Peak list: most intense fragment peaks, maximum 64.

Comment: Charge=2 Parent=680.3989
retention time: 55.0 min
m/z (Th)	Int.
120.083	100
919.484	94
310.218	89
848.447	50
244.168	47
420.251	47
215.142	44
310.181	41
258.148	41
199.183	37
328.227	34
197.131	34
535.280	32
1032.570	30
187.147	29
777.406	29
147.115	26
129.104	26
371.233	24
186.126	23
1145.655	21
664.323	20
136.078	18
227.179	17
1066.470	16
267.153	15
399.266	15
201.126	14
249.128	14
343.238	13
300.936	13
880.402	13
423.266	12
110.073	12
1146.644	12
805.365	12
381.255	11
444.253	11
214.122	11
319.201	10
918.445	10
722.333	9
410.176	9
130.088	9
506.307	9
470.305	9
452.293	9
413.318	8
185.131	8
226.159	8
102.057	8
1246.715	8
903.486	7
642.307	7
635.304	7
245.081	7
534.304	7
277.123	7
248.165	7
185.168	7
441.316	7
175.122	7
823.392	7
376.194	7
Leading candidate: ITLIAALEN[+0.9840]TATK
Chance of being right: 99%
Other candidates: none
Mods: deamidation on N9 | Molecular formula: C60H106N14O21 | Cleavages seen: 12 of 12 | Observed mass: 1358.783 Da
Assigned peaks: 102.06 E immonium, 129.10 y(1)-H2O, 130.09 y(1)-NH3, 147.12 y(1), 185.13 IA internal, 187.15 a(2), 197.13 b(2)-H2O, 199.18 LI-CO internal, 215.14 b(2), 227.18 LI internal, 245.08 EN[+0.9840] internal, 248.17 y(2), 310.22 b(3)-H2O, 319.20 y(3), 328.23 b(3), 399.27 TLIA internal, 413.32 a(4), 420.25 y(4), 441.32 b(4), 535.28 y(5), 664.32 y(6), 777.41 y(7), 848.45 y(8), 919.48 y(9), 1032.57 y(10), 1145.66 y(11), 1246.72 y(12)

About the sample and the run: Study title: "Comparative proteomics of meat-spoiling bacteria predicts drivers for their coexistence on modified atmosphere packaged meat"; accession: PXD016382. Sample conditions: material: bacterial cells; medium: meat simulation medium; time: exponential growth phase. Protease: trypsin. Note that the data were acquired on Q Exactive HF-X with HCD fragmentation.